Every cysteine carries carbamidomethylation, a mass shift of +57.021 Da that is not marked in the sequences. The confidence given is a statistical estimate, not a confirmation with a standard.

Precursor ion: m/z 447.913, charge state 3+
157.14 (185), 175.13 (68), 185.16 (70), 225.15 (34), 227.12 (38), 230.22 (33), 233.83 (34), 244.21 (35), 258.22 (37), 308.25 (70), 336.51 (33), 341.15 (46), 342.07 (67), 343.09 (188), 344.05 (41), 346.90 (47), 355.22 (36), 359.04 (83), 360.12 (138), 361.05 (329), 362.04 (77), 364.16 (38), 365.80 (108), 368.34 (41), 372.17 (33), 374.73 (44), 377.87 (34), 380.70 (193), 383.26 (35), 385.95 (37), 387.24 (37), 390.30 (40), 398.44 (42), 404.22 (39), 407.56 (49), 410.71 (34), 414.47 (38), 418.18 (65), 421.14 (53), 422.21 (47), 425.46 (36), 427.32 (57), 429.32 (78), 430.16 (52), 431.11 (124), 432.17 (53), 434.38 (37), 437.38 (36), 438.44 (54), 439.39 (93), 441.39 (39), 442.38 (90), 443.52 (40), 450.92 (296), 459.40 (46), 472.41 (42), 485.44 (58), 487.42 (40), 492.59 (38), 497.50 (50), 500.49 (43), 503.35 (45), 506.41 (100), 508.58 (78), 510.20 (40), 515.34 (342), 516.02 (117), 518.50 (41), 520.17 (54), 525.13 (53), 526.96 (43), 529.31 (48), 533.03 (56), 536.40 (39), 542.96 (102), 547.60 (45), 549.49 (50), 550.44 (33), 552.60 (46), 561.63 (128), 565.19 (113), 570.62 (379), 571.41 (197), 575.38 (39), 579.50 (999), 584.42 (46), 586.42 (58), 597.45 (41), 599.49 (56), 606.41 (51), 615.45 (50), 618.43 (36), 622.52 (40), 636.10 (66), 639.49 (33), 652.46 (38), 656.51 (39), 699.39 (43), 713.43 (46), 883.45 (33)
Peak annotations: y1 +R 175.13; y3 +NA 360.12; y5 +RV 615.45; y6^2 +D 365.80; y8^2 +GI 450.92; y9^2 +E 515.34; y10^2 +Q 579.50; b2 +AI 185.16; b8 883.45; y3-NH3 343.09; y9-H2O^2 506.41; y10-H2O^2 570.62; a2 or y1-H2O 157.14
Potential peptides:
  AIQEGIDRVNAR - very strong
Modified residues: none; Taxon: Pogona vitticeps; Measured neutral mass: 1340.717 Da

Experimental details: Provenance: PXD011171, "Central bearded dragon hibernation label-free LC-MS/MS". In terms of species, the sample is from Pogona vitticeps. Tissue homogenized in RIPA buffer with protease inhibitors, trypsin digestion, nanoLC C18 60 min gradient, Orbitrap Fusion Lumos positive DDA, HCD with ion-trap MS2, label-free quantification, Mascot search. Enzyme: trypsin. Measured on Orbitrap Fusion Lumos. The fragment scans are low resolution (about ±0.5 m/z).